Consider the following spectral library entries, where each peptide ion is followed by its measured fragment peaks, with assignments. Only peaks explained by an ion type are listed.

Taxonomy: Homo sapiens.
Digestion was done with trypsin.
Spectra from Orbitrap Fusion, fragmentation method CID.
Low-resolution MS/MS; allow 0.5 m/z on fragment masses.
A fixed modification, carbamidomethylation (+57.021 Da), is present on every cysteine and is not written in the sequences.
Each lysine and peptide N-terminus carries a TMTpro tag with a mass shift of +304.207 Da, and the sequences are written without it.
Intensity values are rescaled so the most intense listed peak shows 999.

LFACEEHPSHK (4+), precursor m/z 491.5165
418.28 525 b1
419.33 102 b1 iso1
443.47 885 y8+++
451.36 295 y1
452.22 90 y1 iso1
455.59 396 y5++
467.06 563 y9+++
519.96 308 y6++
565.43 778 b2
566.38 224 b2 iso1
584.55 999 y7++
596.30 77 b7++
636.47 528 b3
637.40 188 b3 iso1
664.28 675 y8++
700.08 499 y9++
Match probability: 98%

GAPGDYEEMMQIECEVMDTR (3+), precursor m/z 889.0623
276.11 146 y2
373.18 84 y3-H2O
391.22 248 y3
433.28 155 b2
504.23 75 y4-H2O
522.26 302 y4
562.47 250 b8++
621.31 109 y5
627.86 310 b9++
693.43 275 b10++
702.41 72 b5
750.33 155 y6
757.34 111 b11++
814.02 643 b12++
865.51 80 b6
878.33 154 b13++
910.39 157 y7
958.65 70 b14++
1021.37 101 y8-H2O
1023.01 317 b15++
1039.42 277 y8
1040.41 184 y8 iso1
1072.76 999 b16++
1123.62 93 b8
1138.22 357 b17++
1152.52 130 y9
1195.61 139 b18++
1246.24 463 b19++
1254.61 136 b9
1255.58 74 b9 iso1
1280.61 69 y10
1385.62 114 b10
1386.63 90 b10 iso1
1513.69 94 b11
1626.89 163 b12
1627.81 94 b12 iso1
Match probability: 99%

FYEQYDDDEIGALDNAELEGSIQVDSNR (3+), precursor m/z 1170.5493
491.28 320 y4
590.30 170 y5
700.39 113 y6-H2O
718.36 660 y6
719.41 148 y6 iso1
831.47 248 y7
832.41 138 y7 iso1
840.57 199 b11++
872.45 135 b4
876.06 255 b12++
880.66 113 y16++
918.57 168 y8
944.41 174 y18++
975.54 794 y9
976.54 283 y9 iso1
1001.20 133 y19++
1035.62 143 b5
1047.17 147 b15++
1082.76 999 b16++
1104.54 553 y10
1105.62 177 y10 iso1
1147.17 202 b17++
1150.55 119 b6
1204.05 148 b18++
1217.65 356 y11
1218.68 176 y11 iso1
1259.34 113 b19-H2O++
1267.98 124 b19++
1296.78 122 b20++
1331.36 151 b21-H2O++
1346.68 230 y12
1347.71 163 y12 iso1
1380.65 107 b8
1387.95 523 b22-H2O++
1448.01 662 y26++
1501.42 109 b24-H2O++
1509.97 759 b24++
1622.77 827 b10
1623.76 517 b10 iso1
1646.72 270 y15
1647.62 215 y15 iso1
1750.73 245 b12
1751.75 189 b12 iso1
1863.89 220 b13
1864.86 167 b13 iso1
Match probability: 99%